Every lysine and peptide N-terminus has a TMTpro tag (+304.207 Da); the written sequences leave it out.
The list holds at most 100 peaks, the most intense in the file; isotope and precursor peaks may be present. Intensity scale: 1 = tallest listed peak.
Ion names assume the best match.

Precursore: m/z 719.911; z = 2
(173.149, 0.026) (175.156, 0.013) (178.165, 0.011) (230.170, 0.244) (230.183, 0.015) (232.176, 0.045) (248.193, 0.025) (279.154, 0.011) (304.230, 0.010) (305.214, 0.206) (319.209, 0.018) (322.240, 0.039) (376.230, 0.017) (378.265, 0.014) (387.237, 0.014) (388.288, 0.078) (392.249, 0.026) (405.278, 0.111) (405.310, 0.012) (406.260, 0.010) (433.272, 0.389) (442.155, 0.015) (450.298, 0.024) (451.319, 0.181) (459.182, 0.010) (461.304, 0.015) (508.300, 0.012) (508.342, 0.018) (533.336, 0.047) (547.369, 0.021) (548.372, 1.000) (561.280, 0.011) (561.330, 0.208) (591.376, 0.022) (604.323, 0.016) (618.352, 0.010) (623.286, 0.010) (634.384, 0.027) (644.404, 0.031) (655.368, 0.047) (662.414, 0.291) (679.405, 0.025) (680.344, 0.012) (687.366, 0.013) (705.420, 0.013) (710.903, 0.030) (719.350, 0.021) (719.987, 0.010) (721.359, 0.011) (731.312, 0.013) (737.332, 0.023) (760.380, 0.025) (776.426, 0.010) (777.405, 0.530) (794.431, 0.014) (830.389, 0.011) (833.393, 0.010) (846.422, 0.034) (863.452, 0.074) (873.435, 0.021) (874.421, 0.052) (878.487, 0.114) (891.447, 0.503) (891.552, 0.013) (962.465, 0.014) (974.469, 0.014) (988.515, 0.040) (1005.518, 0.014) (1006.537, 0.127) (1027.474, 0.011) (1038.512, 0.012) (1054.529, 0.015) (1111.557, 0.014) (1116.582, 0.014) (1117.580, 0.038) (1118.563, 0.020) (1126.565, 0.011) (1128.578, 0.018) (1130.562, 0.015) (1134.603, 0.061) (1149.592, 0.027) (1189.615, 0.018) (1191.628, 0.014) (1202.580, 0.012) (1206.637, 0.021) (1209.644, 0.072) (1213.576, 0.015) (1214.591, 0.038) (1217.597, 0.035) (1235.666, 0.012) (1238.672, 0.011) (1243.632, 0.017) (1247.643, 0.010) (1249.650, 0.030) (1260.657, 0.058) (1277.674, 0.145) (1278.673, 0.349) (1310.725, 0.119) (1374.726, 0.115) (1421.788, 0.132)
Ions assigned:
451.32 → y1 +K
548.37 → y2 +P
662.41 → y3 +N
878.49 → y5 +TD
1006.54 → y6 +Q
433.27 → b1 +Q
561.33 → b2 +Q
777.41 → b4 +TD
891.45 → b5 +N
644.40 → y3-H2O
760.38 → b4-NH3
873.44 → b5-H2O
874.42 → b5-NH3
405.28 → a1
533.34 → a2
634.38 → a3
863.45 → a5
710.90 → p-H2O^2
459.18 → int(QTDN)
305.21 → cleaved tag
Proposed peptide: QQTDNPK (95%)
Formula: C49[13C]14H105N13[15N]4O20
Cleavages seen: 5 of 6
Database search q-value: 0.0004
Protein: Utrophin (Utrn, E9Q6R7)
Residues: 1506-1512
Organism: Mus musculus
Neutral mass: 1437.807 Da
Order not shown by the fragments: T3-D4

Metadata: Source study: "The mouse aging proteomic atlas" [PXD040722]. The sample is from Mus musculus. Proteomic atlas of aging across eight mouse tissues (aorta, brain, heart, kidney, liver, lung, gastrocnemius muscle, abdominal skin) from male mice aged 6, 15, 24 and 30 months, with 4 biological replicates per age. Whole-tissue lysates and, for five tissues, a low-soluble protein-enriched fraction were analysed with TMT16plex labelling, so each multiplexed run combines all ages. Recorded for this sample: strain: C57BL/6J; genotype: wild type; mixed in run: ages 6, 15, 24 and 30 months. The digest was prepared with trypsin. Instrument = Orbitrap Fusion Lumos.